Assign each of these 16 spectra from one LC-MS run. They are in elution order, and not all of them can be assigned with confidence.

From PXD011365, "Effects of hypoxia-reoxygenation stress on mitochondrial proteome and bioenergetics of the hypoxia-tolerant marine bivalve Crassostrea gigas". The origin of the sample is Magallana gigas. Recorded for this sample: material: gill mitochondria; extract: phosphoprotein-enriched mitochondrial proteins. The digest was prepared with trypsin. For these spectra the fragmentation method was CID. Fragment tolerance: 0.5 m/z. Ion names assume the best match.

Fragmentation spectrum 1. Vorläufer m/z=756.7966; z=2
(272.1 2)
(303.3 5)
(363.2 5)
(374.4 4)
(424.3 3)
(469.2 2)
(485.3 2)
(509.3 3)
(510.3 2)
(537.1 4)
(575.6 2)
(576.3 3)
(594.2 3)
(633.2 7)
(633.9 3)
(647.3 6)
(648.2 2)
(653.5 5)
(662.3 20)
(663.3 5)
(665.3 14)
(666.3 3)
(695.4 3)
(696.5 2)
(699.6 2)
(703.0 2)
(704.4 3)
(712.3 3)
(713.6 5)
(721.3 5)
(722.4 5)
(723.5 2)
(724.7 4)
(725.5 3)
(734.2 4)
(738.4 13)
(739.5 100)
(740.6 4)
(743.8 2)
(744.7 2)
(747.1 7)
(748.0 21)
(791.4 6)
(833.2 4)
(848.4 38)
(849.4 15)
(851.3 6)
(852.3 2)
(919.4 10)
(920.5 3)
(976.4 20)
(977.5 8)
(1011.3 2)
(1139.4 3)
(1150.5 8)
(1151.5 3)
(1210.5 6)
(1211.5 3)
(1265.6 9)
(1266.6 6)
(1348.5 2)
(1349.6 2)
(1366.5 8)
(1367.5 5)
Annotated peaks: y3 303.3, y4 374.4, y6 662.3, y7 791.4, y8 848.4, y9 919.4, y10 976.4, y11 1150.5, y12 1265.6, b3 363.2, b4 537.1, b5 594.2, b6 665.3, b8 851.3, b9 1011.3, b10 1139.4, b11 1210.5, b13 1366.5, y5-NH3 485.3, b6-H2O 647.3, b13-H2O 1348.5, a4 509.3, precursor-H2O++ 748.0, y6 isotope 663.3, b6 isotope 666.3, y8 isotope 849.4, b8 isotope 852.3, y9 isotope 920.5, y10 isotope 977.5, y11 isotope 1151.5, b11 isotope 1211.5, y12 isotope 1266.6, b13 isotope 1367.5
Potential peptides: {"SC[Carbamidomethyl]DC[Propionamide]GAGEC[Carbamidomethyl]QAGVK": 0.90}
PTMs: carbamidomethylation on C2, propionamide on C4 and carbamidomethylation on C9 | Intensity explained: 56% | Observed mass: 1511.579 Da | Stretches of unproven order: S1-C2, G12-V13

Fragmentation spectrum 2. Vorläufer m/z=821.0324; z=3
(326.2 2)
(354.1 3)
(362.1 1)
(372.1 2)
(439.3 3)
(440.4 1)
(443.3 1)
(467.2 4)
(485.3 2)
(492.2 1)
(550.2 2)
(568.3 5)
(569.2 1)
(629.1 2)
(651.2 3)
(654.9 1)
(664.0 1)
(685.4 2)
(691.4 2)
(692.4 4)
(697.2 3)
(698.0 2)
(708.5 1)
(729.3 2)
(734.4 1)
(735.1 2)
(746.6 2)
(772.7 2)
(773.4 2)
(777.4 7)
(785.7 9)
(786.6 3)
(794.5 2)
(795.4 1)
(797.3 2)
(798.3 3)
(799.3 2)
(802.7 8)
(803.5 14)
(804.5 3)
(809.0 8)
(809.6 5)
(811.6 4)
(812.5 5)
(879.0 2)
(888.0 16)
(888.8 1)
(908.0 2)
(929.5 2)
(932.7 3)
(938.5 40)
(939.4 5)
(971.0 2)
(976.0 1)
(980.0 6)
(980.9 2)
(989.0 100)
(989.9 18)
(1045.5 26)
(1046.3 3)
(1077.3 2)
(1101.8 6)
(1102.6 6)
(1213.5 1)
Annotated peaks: y8 798.3, y17++ 888.0, y18++ 938.5, y19++ 989.0, y20++ 1045.5, y21++ 1101.8, y19-H2O++ 980.0, b3-H2O 354.1, b4-H2O 467.2, b5-H2O 568.3, b5-H2O isotope 569.2, y8 isotope 799.3
Potential peptides: {"EEIITTDDEDTANTN[Deamidated]SVSGSHPK": 0.40, "EEIITTDDEDTAN[Deamidated]TNSVSGSHPK": 0.35}
Observed mass: 2460.075 Da

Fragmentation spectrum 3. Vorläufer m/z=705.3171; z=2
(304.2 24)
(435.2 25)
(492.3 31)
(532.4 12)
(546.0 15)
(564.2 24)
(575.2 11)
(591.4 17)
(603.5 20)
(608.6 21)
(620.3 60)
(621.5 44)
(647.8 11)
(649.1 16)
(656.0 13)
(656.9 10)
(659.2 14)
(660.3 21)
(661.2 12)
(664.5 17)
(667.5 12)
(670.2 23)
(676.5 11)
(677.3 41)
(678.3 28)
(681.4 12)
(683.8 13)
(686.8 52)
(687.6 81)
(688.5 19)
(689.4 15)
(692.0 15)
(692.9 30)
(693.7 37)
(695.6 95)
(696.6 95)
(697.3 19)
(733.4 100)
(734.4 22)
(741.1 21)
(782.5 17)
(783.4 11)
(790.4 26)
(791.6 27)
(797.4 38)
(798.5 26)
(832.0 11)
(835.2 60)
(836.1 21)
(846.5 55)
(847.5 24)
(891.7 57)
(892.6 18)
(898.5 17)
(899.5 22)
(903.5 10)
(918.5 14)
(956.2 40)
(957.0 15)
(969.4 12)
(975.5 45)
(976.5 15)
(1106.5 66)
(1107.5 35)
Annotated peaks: y4 492.3, y5 620.3, y6 733.4, y7 846.5, y8 975.5, y9 1106.5, b2 304.2, b3 435.2, b4 564.2, b5 677.3, b6 790.4, b7 918.5, y6 isotope 734.4, y7 isotope 847.5, y8 isotope 976.5, y9 isotope 1107.5
Potential peptides: {"C[Propionamide]EMEIIQDTEK": 0.75}
Observed mass: 1408.620 Da

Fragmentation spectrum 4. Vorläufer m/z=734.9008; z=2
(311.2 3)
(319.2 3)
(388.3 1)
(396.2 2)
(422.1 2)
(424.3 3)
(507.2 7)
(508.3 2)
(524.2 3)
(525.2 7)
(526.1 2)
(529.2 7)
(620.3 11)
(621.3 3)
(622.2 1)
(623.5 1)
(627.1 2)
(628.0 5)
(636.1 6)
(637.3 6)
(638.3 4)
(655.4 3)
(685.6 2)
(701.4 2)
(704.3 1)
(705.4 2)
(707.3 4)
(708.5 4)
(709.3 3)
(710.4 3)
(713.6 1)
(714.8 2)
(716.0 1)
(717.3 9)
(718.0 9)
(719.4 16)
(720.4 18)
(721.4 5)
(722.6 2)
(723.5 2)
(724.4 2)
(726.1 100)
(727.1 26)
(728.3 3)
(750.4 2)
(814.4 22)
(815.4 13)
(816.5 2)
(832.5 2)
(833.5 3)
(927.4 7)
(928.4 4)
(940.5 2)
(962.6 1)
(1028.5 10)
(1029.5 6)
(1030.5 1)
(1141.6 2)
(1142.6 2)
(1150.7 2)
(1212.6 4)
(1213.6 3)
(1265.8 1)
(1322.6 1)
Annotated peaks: y3 319.2, y5 529.2, y8 814.4, y9 927.4, y10 1028.5, y12 1212.6, b6 655.4, b9 940.5, b11 1150.7, b3-NH3 311.2, b4-NH3 424.3, b5-H2O 524.2, b5-NH3 525.2, b6-H2O 637.3, precursor-H2O++ 726.1, b5-NH3 isotope 526.1, y8 isotope 815.4, y9 isotope 928.4, y10 isotope 1029.5, y12 isotope 1213.6
Potential peptides: {"QQALTLSPTPIN[Deamidated]GK": 0.98}
PTMs: deamidation on N12 | Intensity explained: 54% | Observed mass: 1467.787 Da | Stretches of unproven order: A3-L4, S7-T9, P10-I11, N12-K14

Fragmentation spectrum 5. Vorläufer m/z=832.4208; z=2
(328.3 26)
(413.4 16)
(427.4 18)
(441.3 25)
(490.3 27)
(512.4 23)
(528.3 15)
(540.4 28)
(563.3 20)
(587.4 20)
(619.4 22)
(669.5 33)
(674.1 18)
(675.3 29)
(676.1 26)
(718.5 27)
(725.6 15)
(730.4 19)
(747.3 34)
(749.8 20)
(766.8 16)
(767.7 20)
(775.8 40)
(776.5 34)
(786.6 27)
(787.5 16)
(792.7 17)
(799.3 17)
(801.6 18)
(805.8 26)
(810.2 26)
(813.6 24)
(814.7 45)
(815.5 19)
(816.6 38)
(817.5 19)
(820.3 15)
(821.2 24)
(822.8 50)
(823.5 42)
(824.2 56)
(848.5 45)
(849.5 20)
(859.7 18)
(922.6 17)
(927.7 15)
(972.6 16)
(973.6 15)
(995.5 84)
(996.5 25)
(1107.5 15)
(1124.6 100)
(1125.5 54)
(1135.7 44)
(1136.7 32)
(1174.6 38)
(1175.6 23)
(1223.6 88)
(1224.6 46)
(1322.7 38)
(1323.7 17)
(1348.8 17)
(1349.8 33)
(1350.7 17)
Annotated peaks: none
Potential peptides: no peptide assigned
Observed mass: 1662.827 Da

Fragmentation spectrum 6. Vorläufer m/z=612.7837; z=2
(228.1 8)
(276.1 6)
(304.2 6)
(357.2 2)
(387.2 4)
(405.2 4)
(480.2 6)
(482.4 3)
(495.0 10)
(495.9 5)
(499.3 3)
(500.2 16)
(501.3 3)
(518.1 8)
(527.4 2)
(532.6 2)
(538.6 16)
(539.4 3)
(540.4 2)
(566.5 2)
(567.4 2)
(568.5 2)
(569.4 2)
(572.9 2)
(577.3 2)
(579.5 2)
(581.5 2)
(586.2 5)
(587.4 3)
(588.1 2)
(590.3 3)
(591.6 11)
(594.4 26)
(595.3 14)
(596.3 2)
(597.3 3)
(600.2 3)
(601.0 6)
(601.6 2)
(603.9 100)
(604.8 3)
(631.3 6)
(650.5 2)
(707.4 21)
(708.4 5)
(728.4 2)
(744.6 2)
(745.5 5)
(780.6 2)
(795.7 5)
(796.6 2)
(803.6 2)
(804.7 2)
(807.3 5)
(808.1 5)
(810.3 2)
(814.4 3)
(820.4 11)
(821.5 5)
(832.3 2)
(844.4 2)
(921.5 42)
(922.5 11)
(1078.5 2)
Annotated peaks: y4 480.2, y5 594.4, y6 707.4, y7 820.4, y8 921.5, b2 304.2, b3 405.2, b5 631.3, b6 745.5, b7 832.3, b9 1078.5, b3-H2O 387.2, b4-H2O 500.2, b6-NH3 728.4, b7-H2O 814.4, a2 276.1, precursor-H2O++ 603.9, y6 isotope 708.4, y7 isotope 821.5, y8 isotope 922.5
Potential peptides: {"[Carbamidomethyl]-DMTLLNSMDK": 0.60, "DM[Carbamidomethyl]TLLNSMDK": 0.10, "D[Carbamidomethyl]MTLLNSMDK": 0.10}
Observed mass: 1223.553 Da

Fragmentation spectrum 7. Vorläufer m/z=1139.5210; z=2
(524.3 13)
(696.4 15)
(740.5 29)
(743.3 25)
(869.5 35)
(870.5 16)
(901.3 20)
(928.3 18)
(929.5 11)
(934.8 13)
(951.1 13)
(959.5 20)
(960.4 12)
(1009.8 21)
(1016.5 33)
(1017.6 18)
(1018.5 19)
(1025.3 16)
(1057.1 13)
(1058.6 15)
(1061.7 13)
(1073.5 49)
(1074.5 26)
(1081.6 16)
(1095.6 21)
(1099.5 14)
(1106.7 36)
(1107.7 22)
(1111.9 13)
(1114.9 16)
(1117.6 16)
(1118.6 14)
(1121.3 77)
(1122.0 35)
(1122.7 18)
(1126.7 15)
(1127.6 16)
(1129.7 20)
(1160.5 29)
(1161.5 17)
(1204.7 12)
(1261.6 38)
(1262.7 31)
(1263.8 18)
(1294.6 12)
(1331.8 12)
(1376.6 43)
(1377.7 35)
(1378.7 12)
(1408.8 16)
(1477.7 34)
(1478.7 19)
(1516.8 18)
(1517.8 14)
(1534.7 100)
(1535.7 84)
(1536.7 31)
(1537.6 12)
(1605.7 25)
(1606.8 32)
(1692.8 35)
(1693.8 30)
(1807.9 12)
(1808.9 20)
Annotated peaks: y4 524.3, y6 740.5, y7 869.5, y8 1016.5, y9 1073.5, y10 1160.5, y11 1261.6, y12 1376.6, y13 1477.7, y14 1534.7, y15 1605.7, y16 1692.8, y17 1807.9, y19++ 1018.5, b7 743.3, b9 901.3, b11 1117.6, b12 1204.7, b14 1408.8, b11-H2O 1099.5, b16-H2O 1606.8, y7 isotope 870.5, y8 isotope 1017.6, y9 isotope 1074.5, b11 isotope 1118.6, y10 isotope 1161.5, y11 isotope 1262.7, y12 isotope 1377.7, y13 isotope 1478.7, y14 isotope 1535.7, y16 isotope 1693.8
Potential peptides: {"LQDLDSAGTDTSGFESETLYK picked at isotope +1": 0.99}
PTMs: none | Intensity explained: 59% | Observed mass: 2277.027 Da (M+1 peak) | Stretches of unproven order: L1-Q2, D3-L4, S16-E17, T18-K21

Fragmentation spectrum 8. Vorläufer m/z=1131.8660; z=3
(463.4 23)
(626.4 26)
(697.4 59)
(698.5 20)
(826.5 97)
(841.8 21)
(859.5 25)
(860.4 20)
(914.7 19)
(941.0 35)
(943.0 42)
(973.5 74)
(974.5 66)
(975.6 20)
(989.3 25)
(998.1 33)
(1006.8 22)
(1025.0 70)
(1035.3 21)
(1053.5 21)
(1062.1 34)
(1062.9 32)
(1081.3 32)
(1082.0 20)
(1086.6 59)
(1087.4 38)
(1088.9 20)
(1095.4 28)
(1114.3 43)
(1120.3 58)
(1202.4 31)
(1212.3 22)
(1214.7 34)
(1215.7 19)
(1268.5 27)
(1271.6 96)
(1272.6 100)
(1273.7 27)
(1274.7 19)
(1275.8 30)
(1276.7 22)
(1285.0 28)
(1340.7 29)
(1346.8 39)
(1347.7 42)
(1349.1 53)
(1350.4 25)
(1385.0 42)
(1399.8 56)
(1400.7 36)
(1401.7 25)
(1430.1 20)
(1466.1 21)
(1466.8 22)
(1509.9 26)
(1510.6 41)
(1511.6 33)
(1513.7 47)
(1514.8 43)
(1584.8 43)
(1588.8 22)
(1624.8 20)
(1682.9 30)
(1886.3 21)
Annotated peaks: y4 463.4, y5 626.4, y6 697.4, y7 826.5, y8 973.5, y9 1086.6, y10 1214.7, y11 1271.6, y12 1399.8, y13 1513.7, y14 1584.8, y17++ 914.7, y18++ 943.0, y20++ 1081.3, y23++ 1268.5, y26++ 1430.1, b7 859.5, b11 1346.8, b12 1509.9, b14++ 841.8, b17++ 941.0, b18++ 998.1, b19++ 1062.1, b23++ 1285.0, b24++ 1349.1, b25++ 1385.0, b26++ 1466.1, b28++ 1588.8, b22-H2O++ 1202.4, b23-H2O++ 1275.8, y6 isotope 698.5, y9 isotope 1087.4, y10 isotope 1215.7, y12 isotope 1400.7, y13 isotope 1514.8
Potential peptides: {"YENKPNIC[Propionamide]VTLYGDGAANQGQLFEAYNMAK": 0.70}
Observed mass: 3392.576 Da

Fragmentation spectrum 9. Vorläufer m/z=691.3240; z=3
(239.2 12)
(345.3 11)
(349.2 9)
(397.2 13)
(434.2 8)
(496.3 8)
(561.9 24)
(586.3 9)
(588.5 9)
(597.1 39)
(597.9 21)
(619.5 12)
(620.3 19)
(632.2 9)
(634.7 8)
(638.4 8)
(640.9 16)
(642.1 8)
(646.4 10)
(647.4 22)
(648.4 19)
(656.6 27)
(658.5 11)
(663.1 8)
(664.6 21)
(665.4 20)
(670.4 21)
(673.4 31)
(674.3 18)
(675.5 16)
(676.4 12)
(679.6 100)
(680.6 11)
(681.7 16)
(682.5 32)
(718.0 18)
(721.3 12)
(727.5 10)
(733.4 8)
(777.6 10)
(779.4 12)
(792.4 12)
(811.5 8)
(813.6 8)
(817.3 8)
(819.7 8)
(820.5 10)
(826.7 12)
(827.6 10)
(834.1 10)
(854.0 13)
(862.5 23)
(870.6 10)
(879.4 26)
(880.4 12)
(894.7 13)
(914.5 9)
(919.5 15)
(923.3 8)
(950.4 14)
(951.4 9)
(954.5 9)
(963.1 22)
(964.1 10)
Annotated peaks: y3 434.2, y4 620.3, y6 792.4, y7 879.4, y8 950.4, b2 349.2, b6 779.4, b8++ 496.3, b9++ 561.9, b10++ 597.1, b11++ 640.9, b14++ 819.7, b15++ 870.6, y5-H2O 673.4, y11-H2O++ 638.4, b5-H2O 646.4, b12-H2O++ 682.5, y11++ or b5-NH3 647.4, y7 isotope 880.4, y8 isotope 951.4
Potential peptides: {"[Carbamidomethyl]-YKPAFDPDMASTAWTWK": 0.65, "YK[Carbamidomethyl]PAFDPDMASTAWTWK": 0.05}
Observed mass: 2070.950 Da

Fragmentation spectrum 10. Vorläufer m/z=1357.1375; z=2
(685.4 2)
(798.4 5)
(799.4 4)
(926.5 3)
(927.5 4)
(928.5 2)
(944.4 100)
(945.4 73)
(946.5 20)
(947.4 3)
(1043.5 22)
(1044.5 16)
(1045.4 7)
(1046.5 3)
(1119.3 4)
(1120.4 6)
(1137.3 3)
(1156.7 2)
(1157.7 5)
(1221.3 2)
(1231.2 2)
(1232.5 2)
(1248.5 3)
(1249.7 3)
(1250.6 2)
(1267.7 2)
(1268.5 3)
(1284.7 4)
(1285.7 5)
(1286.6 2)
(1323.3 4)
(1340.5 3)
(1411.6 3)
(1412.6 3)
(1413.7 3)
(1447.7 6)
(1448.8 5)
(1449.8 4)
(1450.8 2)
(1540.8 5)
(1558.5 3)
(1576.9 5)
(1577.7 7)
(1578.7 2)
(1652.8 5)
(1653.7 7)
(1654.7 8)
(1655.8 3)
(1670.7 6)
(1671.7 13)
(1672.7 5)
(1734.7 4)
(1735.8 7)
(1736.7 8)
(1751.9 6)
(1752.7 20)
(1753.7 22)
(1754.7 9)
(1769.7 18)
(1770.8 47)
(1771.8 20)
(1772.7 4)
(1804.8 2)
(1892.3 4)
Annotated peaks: y8 944.4, y9 1043.5, y10 1156.7, y11 1284.7, y12 1447.7, y13 1576.9, b10 1137.3, b14 1670.7, b15 1769.7, y8-H2O 926.5, y8-NH3 927.5, y11-NH3 1267.7, y14-H2O 1671.7, b10-NH3 1120.4, b11-H2O 1248.5, b12-H2O 1411.6, b12-NH3 1412.6, b14-H2O 1652.8, b14-NH3 1653.7, b15-H2O 1751.9, b15-NH3 1752.7, y8-NH3 isotope 928.5, y8 isotope 945.4, y9 isotope 1044.5, b12-NH3 isotope 1413.7, y12 isotope 1448.8, b14-NH3 isotope 1654.7, y14-H2O isotope 1672.7, b15-NH3 isotope 1753.7
Potential peptides: {"ENTEGEYSNLEYQIVPGC[Propionamide]IENLK": 0.35}
Observed mass: 2712.260 Da

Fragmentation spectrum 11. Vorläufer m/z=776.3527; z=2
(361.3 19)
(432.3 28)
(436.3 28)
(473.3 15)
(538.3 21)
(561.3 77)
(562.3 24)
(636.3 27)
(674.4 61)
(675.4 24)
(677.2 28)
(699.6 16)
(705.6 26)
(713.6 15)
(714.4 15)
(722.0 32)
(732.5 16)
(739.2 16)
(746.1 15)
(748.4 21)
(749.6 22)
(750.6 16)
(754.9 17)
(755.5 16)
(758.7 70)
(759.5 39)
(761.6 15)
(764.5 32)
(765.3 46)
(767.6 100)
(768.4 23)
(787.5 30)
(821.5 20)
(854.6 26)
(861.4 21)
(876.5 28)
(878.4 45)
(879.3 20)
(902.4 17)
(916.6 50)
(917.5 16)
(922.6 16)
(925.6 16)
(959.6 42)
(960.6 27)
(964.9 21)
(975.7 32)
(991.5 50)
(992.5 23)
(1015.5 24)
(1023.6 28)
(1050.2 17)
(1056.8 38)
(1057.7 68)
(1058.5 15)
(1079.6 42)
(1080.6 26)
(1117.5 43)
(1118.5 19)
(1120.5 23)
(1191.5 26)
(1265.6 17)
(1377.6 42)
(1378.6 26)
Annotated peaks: y2 361.3, y3 432.3, y4 561.3, y5 674.4, y6 787.5, y7 916.6, y8 1079.6, y10 1265.6, b4 473.3, b5 636.3, b6 765.3, b7 878.4, b8 991.5, b9 1120.5, b10 1191.5, b11 1377.6, b7-NH3 861.4, precursor-H2O++ 767.6, y4 isotope 562.3, y5 isotope 675.4, b7 isotope 879.3, y7 isotope 917.5, b8 isotope 992.5, y8 isotope 1080.6, b11 isotope 1378.6
Potential peptides: {"[Carbamidomethyl]-DNGEYEIIEAWR": 0.40}
Observed mass: 1550.691 Da

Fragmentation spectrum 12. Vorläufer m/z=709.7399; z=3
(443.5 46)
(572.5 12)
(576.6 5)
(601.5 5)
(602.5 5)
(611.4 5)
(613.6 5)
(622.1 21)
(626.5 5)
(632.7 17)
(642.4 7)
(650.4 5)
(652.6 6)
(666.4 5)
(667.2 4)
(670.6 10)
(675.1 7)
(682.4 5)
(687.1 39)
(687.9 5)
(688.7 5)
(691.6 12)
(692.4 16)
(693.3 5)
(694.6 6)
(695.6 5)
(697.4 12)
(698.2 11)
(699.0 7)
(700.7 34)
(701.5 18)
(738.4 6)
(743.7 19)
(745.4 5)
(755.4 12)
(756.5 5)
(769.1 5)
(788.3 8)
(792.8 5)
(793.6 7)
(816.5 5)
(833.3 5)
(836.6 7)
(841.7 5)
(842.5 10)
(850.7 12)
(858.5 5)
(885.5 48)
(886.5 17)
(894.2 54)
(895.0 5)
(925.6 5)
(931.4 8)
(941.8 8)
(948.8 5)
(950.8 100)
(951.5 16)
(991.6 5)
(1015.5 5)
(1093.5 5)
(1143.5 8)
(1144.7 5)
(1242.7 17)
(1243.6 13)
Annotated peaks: y9 885.5, y9++ 443.5, y13++ 687.1, y14++ 743.7, y16++ 850.7, y17++ 894.2, y18++ 950.8, b6 642.4, b7 755.4, b9 1015.5, b10 1143.5, b10++ 572.5, b11 1242.7, b11++ 622.1, b12++ 670.6, b7 isotope 756.5, y9 isotope 886.5, b10 isotope 1144.7, b11 isotope 1243.6
Potential peptides: {"[Carbamidomethyl]-GLLSDVLPYKVPGVADTVVK": 0.60}
Observed mass: 2126.198 Da

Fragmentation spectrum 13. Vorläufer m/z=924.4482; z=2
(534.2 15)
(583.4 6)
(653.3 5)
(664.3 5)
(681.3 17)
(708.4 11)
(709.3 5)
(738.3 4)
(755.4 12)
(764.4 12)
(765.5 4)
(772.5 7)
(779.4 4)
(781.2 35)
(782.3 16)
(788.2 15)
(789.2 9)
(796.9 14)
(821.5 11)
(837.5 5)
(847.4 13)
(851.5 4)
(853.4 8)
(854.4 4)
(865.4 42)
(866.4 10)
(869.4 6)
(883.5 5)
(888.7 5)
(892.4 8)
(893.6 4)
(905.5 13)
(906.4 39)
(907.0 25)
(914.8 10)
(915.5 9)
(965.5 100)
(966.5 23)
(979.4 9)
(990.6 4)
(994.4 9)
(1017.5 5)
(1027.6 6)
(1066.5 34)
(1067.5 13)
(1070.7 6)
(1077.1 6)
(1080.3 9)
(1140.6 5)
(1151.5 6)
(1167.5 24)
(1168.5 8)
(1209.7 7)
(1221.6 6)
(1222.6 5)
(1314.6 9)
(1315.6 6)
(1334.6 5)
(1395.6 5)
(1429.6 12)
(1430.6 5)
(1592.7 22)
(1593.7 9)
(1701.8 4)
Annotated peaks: y4 583.4, y6 755.4, y8 965.5, y9 1066.5, y10 1167.5, y11 1314.6, y12 1429.6, y13 1592.7, y13++ 796.9, b4 534.2, b5 681.3, b7 883.5, b14 1701.8, y6-NH3 738.3, b6-H2O 764.4, b7-H2O 865.4, a5 653.3, precursor-H2O++ 915.5, b6-H2O isotope 765.5, b7-H2O isotope 866.4, y8 isotope 966.5, y9 isotope 1067.5, y10 isotope 1168.5, y11 isotope 1315.6, y12 isotope 1430.6, y13 isotope 1593.7
Potential peptides: {"[Carbamidomethyl]-VVYDFTTPLGDYLC[Carbamidomethyl]K": 0.70}
Observed mass: 1846.882 Da

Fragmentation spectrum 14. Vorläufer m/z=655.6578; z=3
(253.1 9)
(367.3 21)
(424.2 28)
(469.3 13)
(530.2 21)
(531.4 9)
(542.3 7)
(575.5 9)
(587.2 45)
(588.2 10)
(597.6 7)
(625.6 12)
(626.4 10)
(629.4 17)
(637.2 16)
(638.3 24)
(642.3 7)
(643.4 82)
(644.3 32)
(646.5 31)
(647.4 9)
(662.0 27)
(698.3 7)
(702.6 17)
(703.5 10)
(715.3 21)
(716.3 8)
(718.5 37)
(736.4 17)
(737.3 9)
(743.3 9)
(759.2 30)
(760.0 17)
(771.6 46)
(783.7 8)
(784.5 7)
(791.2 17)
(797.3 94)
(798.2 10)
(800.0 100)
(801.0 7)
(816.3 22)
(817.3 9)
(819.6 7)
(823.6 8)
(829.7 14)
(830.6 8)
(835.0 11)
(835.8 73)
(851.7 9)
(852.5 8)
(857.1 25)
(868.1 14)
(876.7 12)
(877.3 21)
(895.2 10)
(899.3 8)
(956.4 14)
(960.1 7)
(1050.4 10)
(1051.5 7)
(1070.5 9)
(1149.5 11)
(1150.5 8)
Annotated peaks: y2 253.1, y4 424.2, y5 587.2, y6 715.3, y7 816.3, y11++ 662.0, y12++ 718.5, y13++ 783.7, y14++ 819.6, b5 530.2, b6 643.4, b9 1050.4, b10 1149.5, b10++ 575.5, b13++ 771.6, b14++ 800.0, b15++ 857.1, y6-NH3 698.3, y5 isotope 588.2, b6 isotope 644.3, y6 isotope 716.3, y7 isotope 817.3, b9 isotope 1051.5, b10 isotope 1150.5
Potential peptides: {"VLDAMLPYFVTQYGNPH": 0.99}
PTMs: none | Intensity explained: 47% | Observed mass: 1963.952 Da | Stretches of unproven order: V1-D3, P7-F9, P16-H17

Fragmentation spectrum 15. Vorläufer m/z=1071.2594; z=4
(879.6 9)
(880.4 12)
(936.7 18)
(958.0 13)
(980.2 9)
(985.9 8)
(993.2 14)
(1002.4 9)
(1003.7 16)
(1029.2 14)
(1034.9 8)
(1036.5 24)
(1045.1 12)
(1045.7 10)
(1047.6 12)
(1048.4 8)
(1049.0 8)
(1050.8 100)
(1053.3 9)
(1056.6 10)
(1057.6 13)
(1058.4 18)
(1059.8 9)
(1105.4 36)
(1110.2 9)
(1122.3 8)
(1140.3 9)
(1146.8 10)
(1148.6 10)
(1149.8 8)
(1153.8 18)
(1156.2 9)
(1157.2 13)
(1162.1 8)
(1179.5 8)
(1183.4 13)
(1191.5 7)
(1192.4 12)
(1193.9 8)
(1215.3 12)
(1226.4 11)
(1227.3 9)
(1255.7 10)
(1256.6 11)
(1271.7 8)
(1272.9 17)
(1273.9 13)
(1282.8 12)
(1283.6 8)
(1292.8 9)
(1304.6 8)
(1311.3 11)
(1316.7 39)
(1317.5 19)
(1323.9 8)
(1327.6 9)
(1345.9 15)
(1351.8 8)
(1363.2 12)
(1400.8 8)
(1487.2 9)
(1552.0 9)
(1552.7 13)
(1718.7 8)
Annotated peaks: none
Potential peptides: unassigned
Observed mass: 4281.008 Da

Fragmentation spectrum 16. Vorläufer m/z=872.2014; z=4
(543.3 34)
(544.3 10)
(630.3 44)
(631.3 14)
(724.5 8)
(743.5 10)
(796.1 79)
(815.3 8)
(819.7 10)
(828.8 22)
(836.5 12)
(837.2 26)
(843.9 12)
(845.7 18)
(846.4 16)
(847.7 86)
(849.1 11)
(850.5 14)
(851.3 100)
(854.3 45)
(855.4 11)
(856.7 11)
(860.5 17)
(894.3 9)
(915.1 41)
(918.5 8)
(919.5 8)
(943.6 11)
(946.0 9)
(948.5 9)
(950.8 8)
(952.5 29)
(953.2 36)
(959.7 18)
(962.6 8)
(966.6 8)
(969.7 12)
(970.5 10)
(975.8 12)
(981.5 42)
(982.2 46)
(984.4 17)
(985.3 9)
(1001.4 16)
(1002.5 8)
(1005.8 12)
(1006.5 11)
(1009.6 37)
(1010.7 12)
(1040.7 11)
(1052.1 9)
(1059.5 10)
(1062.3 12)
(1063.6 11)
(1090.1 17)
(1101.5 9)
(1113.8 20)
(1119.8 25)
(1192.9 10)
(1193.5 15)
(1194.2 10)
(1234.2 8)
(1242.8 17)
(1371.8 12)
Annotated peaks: y5 543.3, y6 630.3, y7 743.5, y9 1001.4, b15++ 849.1, b20++ 1119.8, b21+++ 796.1, b22++ 1242.8, b24++ 1371.8, b24+++ 915.1, b26+++ 981.5, y9-NH3 984.4, y5 isotope 544.3, y6 isotope 631.3, y9-NH3 isotope 985.3, y9 isotope 1002.5
Potential peptides: {"VTLLHYLVGEAEKENQDALNFVEELSPDLAK picked at isotope +1": 0.80, "VTLLHYLVGEAEKENQDALN[Deamidated]FVEELSPDLAK": 0.10}
Observed mass: 3484.776 Da (M+1 peak)